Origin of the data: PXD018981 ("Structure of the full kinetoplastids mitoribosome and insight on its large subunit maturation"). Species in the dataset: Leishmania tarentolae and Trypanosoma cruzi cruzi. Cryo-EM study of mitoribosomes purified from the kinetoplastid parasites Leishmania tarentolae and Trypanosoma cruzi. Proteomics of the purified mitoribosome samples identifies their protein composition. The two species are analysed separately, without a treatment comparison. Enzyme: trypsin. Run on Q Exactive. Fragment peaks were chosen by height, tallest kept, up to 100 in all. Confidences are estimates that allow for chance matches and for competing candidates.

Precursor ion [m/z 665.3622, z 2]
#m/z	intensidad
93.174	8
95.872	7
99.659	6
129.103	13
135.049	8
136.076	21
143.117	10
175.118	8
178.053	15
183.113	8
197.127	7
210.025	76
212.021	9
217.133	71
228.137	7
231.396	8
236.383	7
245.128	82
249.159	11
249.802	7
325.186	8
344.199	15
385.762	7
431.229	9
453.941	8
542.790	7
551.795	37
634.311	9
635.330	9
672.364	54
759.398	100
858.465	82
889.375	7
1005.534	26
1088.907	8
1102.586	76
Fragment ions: y1 175.118; int(VP) 197.127; int(PF-CO) 217.133; b3 228.137; int(PF) 245.128; b4 325.186; int(PFVS) 431.229; y10-H2O^2 542.790; y10^2 551.795; y6 672.364; y7 759.398; y8 858.465; y9 1005.534; y10 1102.586
ID: GAVPFVSPASLER (high)
Precursor error: +0.7 ppm
Share of listed intensity explained: 67%
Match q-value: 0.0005
Order taken from the database: G1-V3, P8-E12